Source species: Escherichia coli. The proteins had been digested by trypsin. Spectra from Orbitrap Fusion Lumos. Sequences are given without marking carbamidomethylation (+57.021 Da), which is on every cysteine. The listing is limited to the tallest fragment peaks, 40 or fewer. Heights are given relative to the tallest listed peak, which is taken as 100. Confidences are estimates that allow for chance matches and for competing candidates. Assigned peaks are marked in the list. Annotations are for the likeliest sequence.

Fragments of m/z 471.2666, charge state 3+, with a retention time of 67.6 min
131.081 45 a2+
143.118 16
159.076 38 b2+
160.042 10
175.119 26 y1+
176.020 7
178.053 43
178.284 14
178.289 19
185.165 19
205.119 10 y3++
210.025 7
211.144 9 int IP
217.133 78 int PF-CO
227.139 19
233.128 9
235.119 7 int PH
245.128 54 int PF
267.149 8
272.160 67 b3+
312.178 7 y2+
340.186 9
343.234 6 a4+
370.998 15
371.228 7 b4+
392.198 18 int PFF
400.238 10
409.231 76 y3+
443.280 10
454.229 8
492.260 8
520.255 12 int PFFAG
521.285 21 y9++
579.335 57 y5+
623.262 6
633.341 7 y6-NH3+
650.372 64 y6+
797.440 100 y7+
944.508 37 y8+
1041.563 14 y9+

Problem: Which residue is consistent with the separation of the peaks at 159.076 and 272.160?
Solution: A gap of 113.084 fits leucine or isoleucine (L/I), residue mass 113.084.

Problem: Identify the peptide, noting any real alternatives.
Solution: SALVPFFAGIPHR
Conf.: confident, 99%
Not ruled out: nothing close